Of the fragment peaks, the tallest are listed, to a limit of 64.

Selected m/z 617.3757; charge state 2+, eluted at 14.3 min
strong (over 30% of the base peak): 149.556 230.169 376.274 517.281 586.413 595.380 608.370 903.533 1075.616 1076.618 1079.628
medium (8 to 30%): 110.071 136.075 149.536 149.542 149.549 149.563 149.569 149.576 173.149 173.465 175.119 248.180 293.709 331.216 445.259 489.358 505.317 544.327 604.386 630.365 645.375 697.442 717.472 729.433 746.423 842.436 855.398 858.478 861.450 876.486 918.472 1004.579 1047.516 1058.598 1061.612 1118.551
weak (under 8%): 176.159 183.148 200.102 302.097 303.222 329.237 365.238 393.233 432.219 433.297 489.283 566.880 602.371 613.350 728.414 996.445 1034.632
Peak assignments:
y1 376.274
y2 505.317
y3 604.386
y4 717.472
y6 903.533
b1 331.216
b3 517.281
b4 630.365
b5 729.433
b6 858.478
a1 303.222
a3 489.283
a4 602.371
precursor-H2O²⁺ 608.370
intact tag 230.169
Peptide call: (tmt)-TGEIVEK(tmt)
Assignment confidence: 98%
Elemental formula: C49[13C]8H98N10[15N]2O17
Intensity explained: 32%
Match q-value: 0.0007
Source protein: Urease (CTHT_0060560, G0SF25)
Protein positions: 245-251
Taxon: Chaetomium thermophilum

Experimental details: The sample was taken from Thermochaetoides thermophila. Experimental condition: strain: CGMCC 3.17990; material: mycelium; medium: CCM medium; time: 3 days growth; temperature: 30, 50 and 55 °C mixed in one TMT set; fraction: 10. Cleavage enzyme: trypsin. MS/MS on Q Exactive Plus, fragmentation by HCD.